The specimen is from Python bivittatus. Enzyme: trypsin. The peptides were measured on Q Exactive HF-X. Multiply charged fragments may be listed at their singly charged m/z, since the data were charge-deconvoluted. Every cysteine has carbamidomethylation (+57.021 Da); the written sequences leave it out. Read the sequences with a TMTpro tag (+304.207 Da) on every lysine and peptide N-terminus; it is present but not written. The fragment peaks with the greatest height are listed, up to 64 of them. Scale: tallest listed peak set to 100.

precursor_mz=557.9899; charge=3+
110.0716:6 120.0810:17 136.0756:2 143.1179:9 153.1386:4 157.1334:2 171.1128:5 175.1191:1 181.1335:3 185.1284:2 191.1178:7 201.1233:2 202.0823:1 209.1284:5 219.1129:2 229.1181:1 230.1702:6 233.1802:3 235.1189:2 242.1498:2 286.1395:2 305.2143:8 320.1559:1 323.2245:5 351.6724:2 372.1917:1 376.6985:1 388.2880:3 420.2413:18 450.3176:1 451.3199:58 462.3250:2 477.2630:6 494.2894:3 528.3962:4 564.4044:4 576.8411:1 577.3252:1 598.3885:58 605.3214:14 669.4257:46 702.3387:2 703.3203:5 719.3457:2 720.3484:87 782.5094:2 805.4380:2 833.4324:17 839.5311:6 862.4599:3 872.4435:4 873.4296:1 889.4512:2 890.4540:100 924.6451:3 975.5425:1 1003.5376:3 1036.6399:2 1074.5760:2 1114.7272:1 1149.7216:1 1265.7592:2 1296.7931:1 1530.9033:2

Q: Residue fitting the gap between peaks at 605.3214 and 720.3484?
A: The gap comes to 115.0270. The residue that fits is aspartate (D), residue mass 115.0269.

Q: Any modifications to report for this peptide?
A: Yes, it carries deamidation on N1.

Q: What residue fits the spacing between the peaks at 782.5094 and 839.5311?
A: Taking the difference yields 57.0217, in agreement with glycine (G), residue mass 57.0215.

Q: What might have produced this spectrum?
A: N(deam)GQDLGIAFK [0.99]

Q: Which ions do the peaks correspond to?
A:
mz,ion
120.0810,imm F
143.1179,internal LG-CO
157.1334,internal IA-CO
171.1128,internal LG
185.1284,internal IA
191.1178,internal AF-CO
201.1233,internal DL-CO
219.1129,internal AF
229.1181,internal DL
242.1498,internal GIA
286.1395,internal DLG
305.2143,tag ion
420.2413,b1
451.3199,y1
477.2630,b2
577.3252,a3
598.3885,y2
605.3214,b3
669.4257,y3
702.3387,b4-H2O
703.3203,b4-NH3
720.3484,b4
782.5094,y4
805.4380,a5
833.4324,b5
839.5311,y5
862.4599,a6
872.4435,b6-H2O
873.4296,b6-NH3
890.4540,b6
975.5425,a7
1003.5376,b7
1074.5760,b8

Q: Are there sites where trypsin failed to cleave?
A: None.